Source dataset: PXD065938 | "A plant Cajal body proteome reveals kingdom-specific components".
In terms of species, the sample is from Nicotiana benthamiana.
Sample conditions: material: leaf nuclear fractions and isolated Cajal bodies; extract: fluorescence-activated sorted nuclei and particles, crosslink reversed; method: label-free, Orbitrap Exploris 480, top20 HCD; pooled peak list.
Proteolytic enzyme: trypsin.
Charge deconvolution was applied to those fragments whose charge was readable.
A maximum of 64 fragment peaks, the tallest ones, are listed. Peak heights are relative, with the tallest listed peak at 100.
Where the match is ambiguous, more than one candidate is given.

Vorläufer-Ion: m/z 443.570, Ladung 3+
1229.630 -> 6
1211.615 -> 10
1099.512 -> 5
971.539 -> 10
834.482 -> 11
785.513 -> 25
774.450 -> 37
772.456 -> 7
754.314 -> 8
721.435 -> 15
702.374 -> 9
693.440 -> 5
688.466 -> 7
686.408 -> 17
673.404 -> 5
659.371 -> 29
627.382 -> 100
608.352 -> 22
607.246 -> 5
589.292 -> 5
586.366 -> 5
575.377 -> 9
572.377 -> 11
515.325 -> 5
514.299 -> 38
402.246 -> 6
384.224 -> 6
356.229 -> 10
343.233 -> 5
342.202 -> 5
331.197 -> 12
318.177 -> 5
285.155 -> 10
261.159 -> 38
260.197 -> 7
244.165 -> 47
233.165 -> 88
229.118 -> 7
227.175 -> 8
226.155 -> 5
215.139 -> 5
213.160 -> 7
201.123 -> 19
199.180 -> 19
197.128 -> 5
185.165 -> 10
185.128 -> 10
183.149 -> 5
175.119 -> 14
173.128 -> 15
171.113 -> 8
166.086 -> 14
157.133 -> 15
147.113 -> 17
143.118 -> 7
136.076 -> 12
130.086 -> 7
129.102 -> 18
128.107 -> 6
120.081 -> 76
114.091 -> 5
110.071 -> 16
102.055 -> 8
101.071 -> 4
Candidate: IEDHFTALNLR (very strong, 99%)
Molecular formula: C59H93N17O18
Calculated mass: 1327.6884 Da
Share of listed intensity explained: 16%
Cleavages seen: 6 of 10
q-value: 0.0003
Neutral mass: 1327.688 Da
Annotation: imm. E (102.06); imm. H (110.07); imm. F (120.08); y1 (175.12); a2 (215.14); y3 (402.25); y4 (515.33); y5 (586.37); y7 (834.48); y8 (971.54)